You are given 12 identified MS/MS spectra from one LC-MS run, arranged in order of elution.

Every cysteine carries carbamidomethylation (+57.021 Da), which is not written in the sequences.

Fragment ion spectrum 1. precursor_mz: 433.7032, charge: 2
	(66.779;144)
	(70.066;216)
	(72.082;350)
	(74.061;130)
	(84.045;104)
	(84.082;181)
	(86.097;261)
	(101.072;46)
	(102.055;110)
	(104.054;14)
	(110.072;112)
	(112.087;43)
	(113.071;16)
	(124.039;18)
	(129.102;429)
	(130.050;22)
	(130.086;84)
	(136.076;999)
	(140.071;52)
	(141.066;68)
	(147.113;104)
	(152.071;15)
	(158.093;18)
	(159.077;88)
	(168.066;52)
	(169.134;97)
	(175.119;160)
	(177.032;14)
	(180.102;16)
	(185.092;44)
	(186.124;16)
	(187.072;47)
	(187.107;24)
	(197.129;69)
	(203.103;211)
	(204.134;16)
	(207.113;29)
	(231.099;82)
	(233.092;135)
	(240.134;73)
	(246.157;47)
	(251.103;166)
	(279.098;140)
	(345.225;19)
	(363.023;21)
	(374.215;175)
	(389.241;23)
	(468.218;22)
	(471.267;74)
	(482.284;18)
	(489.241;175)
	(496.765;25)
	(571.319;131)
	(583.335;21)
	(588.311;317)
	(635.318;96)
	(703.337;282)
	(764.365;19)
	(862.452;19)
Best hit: YDVDQAR, probability 99%
Peak assignments:
mz,ion
72.082,Imm-V
84.045,Imm-Q-NH3
101.072,Imm-Q
112.087,Imm-R-NH3
136.076,Imm-Y
158.093,y1-NH3
175.119,y1
246.157,y2
251.103,a2
279.098,b2
374.215,y3
489.241,y4
588.311,y5
703.337,y6

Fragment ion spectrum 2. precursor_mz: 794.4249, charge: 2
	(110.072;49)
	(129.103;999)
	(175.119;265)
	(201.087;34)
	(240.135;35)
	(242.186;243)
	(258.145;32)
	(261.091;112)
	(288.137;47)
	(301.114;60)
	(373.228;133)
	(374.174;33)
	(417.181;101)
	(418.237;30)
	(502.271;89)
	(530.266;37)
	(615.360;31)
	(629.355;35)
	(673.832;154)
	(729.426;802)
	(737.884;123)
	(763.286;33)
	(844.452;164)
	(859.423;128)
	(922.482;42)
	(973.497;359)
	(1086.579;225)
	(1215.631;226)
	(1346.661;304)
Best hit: LKMEIEDPTIKDR, probability 99%
Peak assignments:
mz,ion
175.119,y1
242.186,b2
261.091,int ME
373.228,b3
374.174,int MEI
418.237,y3
502.271,b4
615.360,b5
673.832,y11²⁺
729.426,y6
737.884,y12²⁺
844.452,y7
859.423,b7
973.497,y8
1086.579,y9
1215.631,y10
1346.661,y11

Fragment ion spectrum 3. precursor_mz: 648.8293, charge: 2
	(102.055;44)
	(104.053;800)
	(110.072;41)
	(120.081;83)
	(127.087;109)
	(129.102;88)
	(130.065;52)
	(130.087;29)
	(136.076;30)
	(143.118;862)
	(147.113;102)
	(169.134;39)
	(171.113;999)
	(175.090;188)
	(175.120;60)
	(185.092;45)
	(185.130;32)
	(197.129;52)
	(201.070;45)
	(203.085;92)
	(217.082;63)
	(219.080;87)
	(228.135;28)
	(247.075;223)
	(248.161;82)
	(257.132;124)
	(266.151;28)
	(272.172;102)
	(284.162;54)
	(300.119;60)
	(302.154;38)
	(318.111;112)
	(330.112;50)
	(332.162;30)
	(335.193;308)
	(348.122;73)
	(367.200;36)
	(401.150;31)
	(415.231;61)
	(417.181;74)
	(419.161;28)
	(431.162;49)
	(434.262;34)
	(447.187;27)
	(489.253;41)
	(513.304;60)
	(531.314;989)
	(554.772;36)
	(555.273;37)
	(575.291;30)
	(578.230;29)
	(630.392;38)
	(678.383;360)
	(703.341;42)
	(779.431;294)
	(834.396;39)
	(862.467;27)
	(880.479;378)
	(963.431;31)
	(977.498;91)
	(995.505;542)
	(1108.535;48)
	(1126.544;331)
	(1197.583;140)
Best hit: VAMDTTFPVSTK, probability 99%
Peak assignments:
mz,ion
104.053,Imm-M
120.081,Imm-F
129.102,y1-H2O
130.087,y1-NH3
143.118,a2
147.113,y1
169.134,int PV-CO
171.113,b2
175.090,int AM-CO
197.129,int PV
203.085,int AM
217.082,int DT
219.080,int MD-CO
247.075,int MD
248.161,y2
266.151,int PVS-H2O
284.162,int PVS
302.154,b3
318.111,int AMD
330.112,int MDT-H2O
335.193,y3
348.122,int MDT
417.181,b4
419.161,int AMDT
434.262,y4
489.253,y9-H2O²⁺
513.304,y5-H2O
531.314,y5
554.772,y10-H2O²⁺
555.273,y10-H2O²⁺ M+1
678.383,y6
779.431,y7
862.467,y8-H2O
880.479,y8
977.498,y9-H2O
995.505,y9
1108.535,y10-H2O
1126.544,y10
1197.583,y11

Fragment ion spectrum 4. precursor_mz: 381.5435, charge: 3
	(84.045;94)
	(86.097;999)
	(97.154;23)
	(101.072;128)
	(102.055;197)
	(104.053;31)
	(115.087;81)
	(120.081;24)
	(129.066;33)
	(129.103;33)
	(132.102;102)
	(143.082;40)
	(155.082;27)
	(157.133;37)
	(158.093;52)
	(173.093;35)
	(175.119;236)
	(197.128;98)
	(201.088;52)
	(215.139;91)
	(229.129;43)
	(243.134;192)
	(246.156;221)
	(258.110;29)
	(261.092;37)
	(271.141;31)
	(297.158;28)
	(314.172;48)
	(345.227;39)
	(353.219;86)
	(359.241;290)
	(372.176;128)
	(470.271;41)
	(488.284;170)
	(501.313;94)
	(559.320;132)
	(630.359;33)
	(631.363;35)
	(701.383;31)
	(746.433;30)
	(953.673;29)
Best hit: GALEAAAAEIAR, probability 99%
Peak assignments:
mz,ion
84.045,Imm-E-H2O
86.097,Imm-L/I
101.072,a2
102.055,Imm-E
115.087,int AA-CO
129.066,b2
143.082,int AA
158.093,y1-NH3
173.093,int EA-CO
175.119,y1
201.088,int EA
215.139,int LE-CO
229.129,y2-NH3
243.134,int LE
246.156,y2
314.172,int ALE
359.241,y3
470.271,y4-H2O
488.284,y4
559.320,y5
630.359,y6

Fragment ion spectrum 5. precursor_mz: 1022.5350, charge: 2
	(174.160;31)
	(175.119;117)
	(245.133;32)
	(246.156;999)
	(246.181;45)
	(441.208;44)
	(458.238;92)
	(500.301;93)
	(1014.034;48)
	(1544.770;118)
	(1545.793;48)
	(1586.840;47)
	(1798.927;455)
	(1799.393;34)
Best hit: IMVRPNELQTQYLPDAR, probability 90%
Peak assignments:
mz,ion
175.119,y1
245.133,b2
246.156,y2
441.208,y4-NH3
458.238,y4
500.301,b4
1014.034,precursor-NH3²⁺
1544.770,y13
1586.840,b13
1798.927,b15

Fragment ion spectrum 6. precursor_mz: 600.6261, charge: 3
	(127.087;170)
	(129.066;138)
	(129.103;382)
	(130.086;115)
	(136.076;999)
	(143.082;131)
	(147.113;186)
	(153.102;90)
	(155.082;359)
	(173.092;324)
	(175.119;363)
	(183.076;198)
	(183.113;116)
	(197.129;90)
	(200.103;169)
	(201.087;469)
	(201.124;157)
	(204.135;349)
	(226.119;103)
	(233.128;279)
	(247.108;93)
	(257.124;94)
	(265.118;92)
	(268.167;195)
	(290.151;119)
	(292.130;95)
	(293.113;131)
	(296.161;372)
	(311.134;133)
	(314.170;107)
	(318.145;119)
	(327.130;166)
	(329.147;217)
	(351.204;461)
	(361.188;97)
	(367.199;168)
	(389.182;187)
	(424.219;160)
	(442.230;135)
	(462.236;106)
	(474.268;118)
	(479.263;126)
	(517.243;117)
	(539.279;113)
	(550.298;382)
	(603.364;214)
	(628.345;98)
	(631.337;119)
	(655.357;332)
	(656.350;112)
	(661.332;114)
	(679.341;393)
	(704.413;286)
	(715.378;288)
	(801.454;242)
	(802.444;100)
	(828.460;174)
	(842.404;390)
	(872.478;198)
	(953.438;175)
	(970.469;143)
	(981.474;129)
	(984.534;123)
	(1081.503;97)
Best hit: EALAGPYQQYEAQFGK, probability 99%
Peak assignments:
mz,ion
127.087,int GP-CO
129.066,int AG
129.103,y1-H2O
130.086,y1-NH3
136.076,Imm-Y
147.113,y1
155.082,int GP
173.092,a2
183.076,b2-H2O
200.103,int AQ
201.087,b2
204.135,y2
226.119,int AGP
257.124,int QQ
265.118,int YE-CO
292.130,int YQ
293.113,int YE
296.161,b3-H2O
311.134,int EAQ-H2O
314.170,b3
318.145,int GPY
329.147,int EAQ
351.204,y3
367.199,b4-H2O
389.182,int PYQ
424.219,b5-H2O
442.230,b5
462.236,y4-NH3
479.263,y4
517.243,int PYQQ
539.279,b6
550.298,y5
661.332,y6-H2O
679.341,y6
842.404,y7
953.438,y8-NH3
970.469,y8
1081.503,y9-NH3

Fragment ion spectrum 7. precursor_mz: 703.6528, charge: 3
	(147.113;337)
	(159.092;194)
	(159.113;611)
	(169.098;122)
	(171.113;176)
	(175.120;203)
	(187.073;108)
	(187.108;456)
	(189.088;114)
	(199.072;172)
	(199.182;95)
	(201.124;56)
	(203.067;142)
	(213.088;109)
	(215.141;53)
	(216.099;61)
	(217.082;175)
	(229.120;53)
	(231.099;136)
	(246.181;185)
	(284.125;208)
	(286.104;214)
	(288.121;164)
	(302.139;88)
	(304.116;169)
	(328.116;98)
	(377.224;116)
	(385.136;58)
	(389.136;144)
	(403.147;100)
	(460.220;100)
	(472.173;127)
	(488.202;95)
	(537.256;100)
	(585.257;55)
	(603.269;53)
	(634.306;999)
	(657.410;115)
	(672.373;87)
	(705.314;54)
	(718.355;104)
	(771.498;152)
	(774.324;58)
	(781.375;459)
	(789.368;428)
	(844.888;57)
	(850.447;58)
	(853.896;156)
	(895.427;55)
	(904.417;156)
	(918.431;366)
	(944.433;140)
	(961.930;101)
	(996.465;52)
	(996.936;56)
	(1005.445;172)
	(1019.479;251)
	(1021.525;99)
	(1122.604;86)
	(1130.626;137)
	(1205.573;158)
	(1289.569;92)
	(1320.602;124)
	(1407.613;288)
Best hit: VSDTEGLSDWTHFPCMVK, probability 90%
Peak assignments:
mz,ion
147.113,y1
159.092,Imm-W
159.113,a2
169.098,b2-H2O
171.113,int GL
187.073,int EG
187.108,b2
189.088,int DT-CO
199.072,int DT-H2O
201.124,int LS
203.067,int SD
213.088,int TE-H2O
217.082,int DT
231.099,int TE
246.181,y2
284.125,b3-H2O
286.104,int SDT-H2O
288.121,int TEG
302.139,b3
304.116,int SDT
377.224,y3
389.136,int PCM
403.147,int DTEG
488.202,int PCMV
537.256,y4
634.306,y5
781.375,y6
789.368,b8
844.888,y14-H2O²⁺
853.896,y14²⁺
895.427,y15-H2O²⁺
904.417,y15²⁺
918.431,y7
961.930,y16²⁺
996.936,y17-NH3²⁺
1005.445,y17²⁺
1019.479,y8
1205.573,y9
1320.602,y10
1407.613,y11

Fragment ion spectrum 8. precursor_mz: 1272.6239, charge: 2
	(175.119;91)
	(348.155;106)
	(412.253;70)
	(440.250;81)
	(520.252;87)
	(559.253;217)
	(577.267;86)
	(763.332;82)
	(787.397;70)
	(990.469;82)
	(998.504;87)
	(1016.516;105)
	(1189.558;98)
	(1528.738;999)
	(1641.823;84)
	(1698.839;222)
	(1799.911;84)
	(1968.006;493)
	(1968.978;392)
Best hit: AGTPYSPATGLPIEAQQVQDMVDR, probability 90%
Peak assignments:
mz,ion
175.119,y1
348.155,int PYS
440.250,int PATGL
520.252,y4
559.253,b6-H2O
577.267,b6
763.332,y6
990.469,y8
998.504,b11-H2O
1016.516,b11
1189.558,y10
1528.738,y13
1641.823,y14
1698.839,y15
1799.911,y16
1968.006,y18

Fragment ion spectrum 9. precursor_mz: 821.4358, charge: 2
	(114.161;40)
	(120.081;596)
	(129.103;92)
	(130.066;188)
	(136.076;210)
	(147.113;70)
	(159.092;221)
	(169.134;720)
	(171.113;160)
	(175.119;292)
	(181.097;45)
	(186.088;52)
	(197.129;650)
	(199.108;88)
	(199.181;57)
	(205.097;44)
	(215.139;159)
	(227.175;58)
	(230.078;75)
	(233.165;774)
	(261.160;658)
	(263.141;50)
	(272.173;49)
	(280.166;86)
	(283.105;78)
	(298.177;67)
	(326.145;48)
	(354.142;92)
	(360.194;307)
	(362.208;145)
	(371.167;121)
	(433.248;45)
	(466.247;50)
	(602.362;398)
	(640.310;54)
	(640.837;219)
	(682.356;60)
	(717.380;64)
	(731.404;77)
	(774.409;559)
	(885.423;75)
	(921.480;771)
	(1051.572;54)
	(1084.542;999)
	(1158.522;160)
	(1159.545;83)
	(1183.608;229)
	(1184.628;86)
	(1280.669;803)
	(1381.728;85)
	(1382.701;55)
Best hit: FLTPVYFGDSLQVR, probability 99%
Peak assignments:
mz,ion
120.081,Imm-F
136.076,Imm-Y
169.134,int PV-CO
171.113,int TP-CO
175.119,y1
181.097,int TP-H2O
197.129,int PV
199.108,int TP
205.097,int FG
215.139,int LT
233.165,a2
261.160,b2
263.141,int VY
280.166,int TPV-H2O
298.177,int TPV
360.194,int PVY
362.208,b3
602.362,y5
640.837,y11²⁺
682.356,y12-H2O²⁺
774.409,y7
921.480,y8
1084.542,y9
1183.608,y10
1280.669,y11

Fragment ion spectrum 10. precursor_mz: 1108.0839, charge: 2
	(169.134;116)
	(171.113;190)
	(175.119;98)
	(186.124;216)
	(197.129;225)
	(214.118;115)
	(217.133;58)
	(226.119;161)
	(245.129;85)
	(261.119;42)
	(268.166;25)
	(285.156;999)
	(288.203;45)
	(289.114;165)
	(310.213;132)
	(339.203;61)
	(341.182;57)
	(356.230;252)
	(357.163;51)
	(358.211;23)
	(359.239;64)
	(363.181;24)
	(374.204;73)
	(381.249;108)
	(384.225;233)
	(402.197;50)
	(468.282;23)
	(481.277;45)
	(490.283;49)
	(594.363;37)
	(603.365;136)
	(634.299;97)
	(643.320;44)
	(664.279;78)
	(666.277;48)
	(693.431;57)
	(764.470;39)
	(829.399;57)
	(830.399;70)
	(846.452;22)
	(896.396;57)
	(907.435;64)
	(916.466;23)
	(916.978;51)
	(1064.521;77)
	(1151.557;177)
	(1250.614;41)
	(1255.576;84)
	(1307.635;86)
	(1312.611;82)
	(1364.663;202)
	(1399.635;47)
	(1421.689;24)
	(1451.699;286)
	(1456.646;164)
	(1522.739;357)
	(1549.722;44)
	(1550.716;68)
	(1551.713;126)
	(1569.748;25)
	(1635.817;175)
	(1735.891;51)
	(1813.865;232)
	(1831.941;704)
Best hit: AVNVPVIASGGVSSMQDLMALR, probability 99%
Peak assignments:
mz,ion
169.134,int VP-CO
171.113,b2
175.119,y1
186.124,int VN-CO
197.129,int VP
214.118,int VN
285.156,b3
288.203,y2
310.213,int PVI
356.230,a4
359.239,y3
381.249,int PVIA
384.225,b4
468.282,int PVIAS
481.277,b5
490.283,y4
603.365,y5
693.431,b7
764.470,b8
846.452,y7
916.466,y18²⁺
1064.521,y9
1151.557,y10
1250.614,y11
1307.635,y12
1364.663,y13
1451.699,y14
1522.739,y15
1635.817,y16
1831.941,y18

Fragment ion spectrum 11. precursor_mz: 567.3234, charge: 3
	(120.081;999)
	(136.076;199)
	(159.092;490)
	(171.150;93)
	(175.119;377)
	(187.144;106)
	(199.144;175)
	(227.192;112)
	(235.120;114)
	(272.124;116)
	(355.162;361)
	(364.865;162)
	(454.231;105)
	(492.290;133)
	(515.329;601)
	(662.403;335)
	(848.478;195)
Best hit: VVLEPGASVWFGAVLR, probability 90%
Peak assignments:
mz,ion
120.081,Imm-F
159.092,Imm-W
171.150,a2
175.119,y1
199.144,b2
355.162,int EPGA
515.329,y5
662.403,y6
848.478,y7

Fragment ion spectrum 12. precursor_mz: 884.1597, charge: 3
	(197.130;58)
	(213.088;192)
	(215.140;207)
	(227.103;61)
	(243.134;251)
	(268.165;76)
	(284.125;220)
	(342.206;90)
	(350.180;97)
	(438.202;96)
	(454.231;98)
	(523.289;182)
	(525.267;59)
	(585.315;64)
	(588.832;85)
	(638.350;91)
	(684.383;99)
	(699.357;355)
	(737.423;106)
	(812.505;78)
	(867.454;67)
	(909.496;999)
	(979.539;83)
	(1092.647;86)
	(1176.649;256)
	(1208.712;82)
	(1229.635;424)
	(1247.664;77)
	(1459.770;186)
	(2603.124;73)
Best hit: ELVLPEGAVALVPDAPGLPLPQGGNAR, probability 90%
Peak assignments:
mz,ion
197.130,int VP
213.088,int PD
215.140,a2
227.103,int PE
243.134,b2
268.165,int PGL
284.125,int PEG
342.206,b3
350.180,y7²⁺
438.202,int PDAPG
454.231,int PEGAV
525.267,int PEGAVA
588.832,y12²⁺
699.357,y7
909.496,y9
979.539,b10
1092.647,b11
1176.649,y12
1247.664,y13
1459.770,y15

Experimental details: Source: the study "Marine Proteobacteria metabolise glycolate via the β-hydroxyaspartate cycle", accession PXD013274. The analysed material came from Paracoccus denitrificans PD1222. Conditions of this sample: strain: PD1222; material: cells; time: mid-exponential phase; extract: SDS lysate, tryptic peptides (SP3). Protease used: trypsin. Which instrument? Q Exactive.